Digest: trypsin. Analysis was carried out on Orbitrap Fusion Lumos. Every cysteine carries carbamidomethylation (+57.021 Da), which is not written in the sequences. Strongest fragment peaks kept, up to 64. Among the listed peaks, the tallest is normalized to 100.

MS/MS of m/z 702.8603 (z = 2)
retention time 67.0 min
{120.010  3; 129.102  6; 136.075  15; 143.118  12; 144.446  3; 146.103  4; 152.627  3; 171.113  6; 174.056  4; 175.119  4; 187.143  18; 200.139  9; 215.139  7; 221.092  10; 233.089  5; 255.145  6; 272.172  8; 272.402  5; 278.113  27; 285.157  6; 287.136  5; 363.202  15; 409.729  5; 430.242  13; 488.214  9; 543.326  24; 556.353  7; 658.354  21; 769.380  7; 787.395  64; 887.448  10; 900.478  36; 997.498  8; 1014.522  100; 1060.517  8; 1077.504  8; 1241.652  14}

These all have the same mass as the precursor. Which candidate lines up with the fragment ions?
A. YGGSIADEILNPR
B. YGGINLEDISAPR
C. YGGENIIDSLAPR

B fits best. b and y ions with a match: 5 for A, 11 for B and 7 for C.

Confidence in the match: almost certain, 99%
Identified fragments: 136.08 [immonium Y], 143.12 [internal GI-CO], 171.11 [internal GI], 175.12 [y(1)], 221.09 [b(2)], 255.15 [y(2)-NH3], 272.17 [y(2)], 278.11 [b(3)], 285.16 [internal GIN], 430.24 [y(4)], 488.21 [b(5)-NH3], 543.33 [y(5)], 658.35 [y(6)], 769.38 [y(7)-H2O], 787.40 [y(7)], 900.48 [y(8)], 997.50 [y(9)-NH3], 1014.52 [y(9)], 1241.65 [y(12)]